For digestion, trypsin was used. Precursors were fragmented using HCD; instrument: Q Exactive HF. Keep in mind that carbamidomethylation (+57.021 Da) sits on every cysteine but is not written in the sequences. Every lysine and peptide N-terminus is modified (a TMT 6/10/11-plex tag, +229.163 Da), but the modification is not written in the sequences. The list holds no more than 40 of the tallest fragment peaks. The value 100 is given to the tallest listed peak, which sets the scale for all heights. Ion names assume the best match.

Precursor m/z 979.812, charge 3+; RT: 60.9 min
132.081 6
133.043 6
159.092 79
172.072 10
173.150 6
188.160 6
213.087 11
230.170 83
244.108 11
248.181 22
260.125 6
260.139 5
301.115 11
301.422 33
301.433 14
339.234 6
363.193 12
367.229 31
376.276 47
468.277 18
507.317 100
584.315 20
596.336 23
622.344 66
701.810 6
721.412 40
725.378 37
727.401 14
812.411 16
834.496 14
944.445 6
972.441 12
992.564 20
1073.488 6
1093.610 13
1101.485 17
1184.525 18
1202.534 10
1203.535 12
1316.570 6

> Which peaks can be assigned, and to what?
133.043 imm C(cam), 159.092 imm W, 172.072 NG internal, 230.170 whole tag, 244.108 WG internal, 260.125 TGT internal, 301.115 NGE internal, 339.234 a1, 363.193 b4 2+, 367.229 b1, 376.276 y1, 468.277 b2, 507.317 y2, 596.336 b3, 622.344 y3, 721.412 y4, 725.378 b4, 812.411 b5, 834.496 y5, 944.445 a6, 972.441 b6, 992.564 y7, 1073.488 a7, 1093.610 y8, 1101.485 b7, 1184.525 b8-H2O, 1202.534 b8, 1203.535 b8 isotope

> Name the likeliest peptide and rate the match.
* HTQESCETWGVNGETGTLVDMK - firm, 99%

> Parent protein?
T-complex protein 1 subunit gamma (Cct3, P80318), residues 470 to 491.